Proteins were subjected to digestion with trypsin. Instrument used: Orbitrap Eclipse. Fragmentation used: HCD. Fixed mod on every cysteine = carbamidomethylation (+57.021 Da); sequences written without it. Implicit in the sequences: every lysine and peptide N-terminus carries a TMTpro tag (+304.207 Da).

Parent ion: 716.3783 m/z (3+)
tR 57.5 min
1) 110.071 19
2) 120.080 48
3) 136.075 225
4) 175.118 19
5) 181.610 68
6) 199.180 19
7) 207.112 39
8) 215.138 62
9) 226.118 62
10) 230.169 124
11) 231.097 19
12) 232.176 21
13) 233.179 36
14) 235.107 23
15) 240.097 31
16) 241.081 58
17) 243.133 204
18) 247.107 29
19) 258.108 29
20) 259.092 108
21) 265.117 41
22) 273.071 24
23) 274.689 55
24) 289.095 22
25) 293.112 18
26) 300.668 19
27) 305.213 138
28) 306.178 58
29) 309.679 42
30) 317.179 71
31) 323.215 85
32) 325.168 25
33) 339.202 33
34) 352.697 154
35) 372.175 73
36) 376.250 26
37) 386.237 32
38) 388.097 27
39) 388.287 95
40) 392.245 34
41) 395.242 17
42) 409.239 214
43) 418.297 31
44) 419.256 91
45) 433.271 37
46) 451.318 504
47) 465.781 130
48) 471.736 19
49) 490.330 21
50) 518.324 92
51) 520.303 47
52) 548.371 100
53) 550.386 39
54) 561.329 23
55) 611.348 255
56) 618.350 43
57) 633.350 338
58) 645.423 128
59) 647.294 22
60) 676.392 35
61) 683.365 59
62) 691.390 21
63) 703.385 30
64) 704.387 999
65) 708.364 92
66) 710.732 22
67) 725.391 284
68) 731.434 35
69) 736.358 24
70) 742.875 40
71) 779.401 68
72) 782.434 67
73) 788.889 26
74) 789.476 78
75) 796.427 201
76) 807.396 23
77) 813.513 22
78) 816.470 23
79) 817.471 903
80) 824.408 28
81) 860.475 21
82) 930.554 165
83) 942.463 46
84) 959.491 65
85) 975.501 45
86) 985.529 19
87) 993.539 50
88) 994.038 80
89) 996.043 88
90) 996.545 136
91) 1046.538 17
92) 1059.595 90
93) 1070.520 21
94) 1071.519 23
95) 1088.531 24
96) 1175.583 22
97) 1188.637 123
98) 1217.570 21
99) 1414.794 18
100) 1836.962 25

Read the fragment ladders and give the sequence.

A neutral mass of 2146.113 Da follows from the precursor at m/z 716.3783 with charge 3+.

Reading from the C-terminal end, the y series starts at water plus a proton (19.018):
y1 451.318: +432.300 = K(+304.21)
y2 611.348: +160.030 = C(+57.02)
y3 725.391: +114.043 = N
y4 796.427: +71.036 = A
y5 959.491: +163.064 = Y
y6 1088.531: +129.040 = E
y7 1217.570: +129.039 = E
Intact peptide (MH+) less the final y ion: 929.55 = a stretch that the mass alone does not identify

The b series goes from the N-terminus, and its starting value is a proton (1.007):
b1 419.256: +418.249 = N with the terminal +304.21
b2 518.324: +99.068 = V
b3 633.350: +115.026 = D
b4 704.387: +71.037 = A
b5 817.471: +113.084 = L/I
b6 930.554: +113.083 = L/I
b7 1059.595: +129.041 = E
b8 1188.637: +129.042 = E

The matched peptide reads NVDAILEEYANCK and has a calculated mass of 2146.123 Da. The masses do not tell L from I, so that choice is not read from the ladders.

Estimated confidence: 0.99
Fragment annotation: 136.075 = imm. Y, 207.112 = int(YA-CO), 215.138 = int(LE-CO), 231.097 = int(EE-CO), 235.107 = int(YA), 241.081 = int(EE-H2O), 243.133 = int(LE), 259.092 = int(EE), 265.117 = int(EY-CO), 293.112 = int(EY), 305.213 = tag ion, 306.178 = y2++, 372.175 = int(LEE), 419.256 = b1, 451.318 = y1, 471.736 = y5-NH3++, 490.330 = a2, 518.324 = b2, 611.348 = y2, 633.350 = b3, 676.392 = a4, 704.387 = b4, 708.364 = y3-NH3, 725.391 = y3, 779.401 = y4-NH3, 789.476 = a5, 796.427 = y4, 817.471 = b5, 930.554 = b6, 942.463 = y5-NH3, 959.491 = y5, 1059.595 = b7, 1070.520 = y6-H2O, 1071.519 = y6-H2O 13C, 1088.531 = y6, 1188.637 = b8, 1217.570 = y7